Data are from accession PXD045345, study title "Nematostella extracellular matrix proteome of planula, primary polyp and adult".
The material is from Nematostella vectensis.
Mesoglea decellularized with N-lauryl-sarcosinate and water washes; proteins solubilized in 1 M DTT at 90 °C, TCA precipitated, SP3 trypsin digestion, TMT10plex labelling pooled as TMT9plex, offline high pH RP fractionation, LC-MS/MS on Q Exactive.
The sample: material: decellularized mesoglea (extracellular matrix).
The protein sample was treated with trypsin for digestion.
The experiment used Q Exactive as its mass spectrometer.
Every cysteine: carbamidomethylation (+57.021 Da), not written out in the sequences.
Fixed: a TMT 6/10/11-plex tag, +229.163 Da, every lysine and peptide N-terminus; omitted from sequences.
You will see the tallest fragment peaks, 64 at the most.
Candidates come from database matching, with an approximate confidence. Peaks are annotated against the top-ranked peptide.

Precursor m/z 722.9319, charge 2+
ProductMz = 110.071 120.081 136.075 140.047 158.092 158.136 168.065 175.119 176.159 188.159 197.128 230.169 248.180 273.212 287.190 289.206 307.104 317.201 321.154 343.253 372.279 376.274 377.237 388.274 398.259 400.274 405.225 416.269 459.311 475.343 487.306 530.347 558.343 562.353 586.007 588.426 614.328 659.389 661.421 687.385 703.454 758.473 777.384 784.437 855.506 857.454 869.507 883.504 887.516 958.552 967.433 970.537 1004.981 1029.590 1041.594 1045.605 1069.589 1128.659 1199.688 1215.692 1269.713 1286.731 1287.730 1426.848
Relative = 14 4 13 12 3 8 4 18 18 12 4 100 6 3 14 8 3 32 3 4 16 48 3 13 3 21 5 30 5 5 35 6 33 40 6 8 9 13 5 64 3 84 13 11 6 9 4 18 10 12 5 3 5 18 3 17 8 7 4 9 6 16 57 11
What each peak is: 230.169 is intact tag | 758.473 is y4 | 687.385 is b5 | 376.274 is y1 | 562.353 is y2 | 487.306 is b3 | 558.343 is b4 | 317.201 is b1 | 416.269 is b2 | 1029.590 is y7 | 883.504 is b7 | 388.274 is a2 | 659.389 is a5 | 958.552 is y6 | 784.437 is b6 | 887.516 is y5 | 1069.589 is b8 | 289.206 is a1 | 1128.659 is y8 | 855.506 is a7 | 530.347 is a4 | 661.421 is y3 | 459.311 is a3 | 869.507 is y5-H2O | 197.128 is internal-PV | 398.259 is b2-H2O | 1041.594 is a8
Peptide call: SVAAEPVWK (99%)
Modifications: only the fixed ones
Theoretical neutral mass: 1443.8491 Da
Precursor mass error: +0.1 ppm
Cleavages seen: 8 of 8
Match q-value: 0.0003
Precursor neutral mass: 1443.849 Da
Order taken from the database: none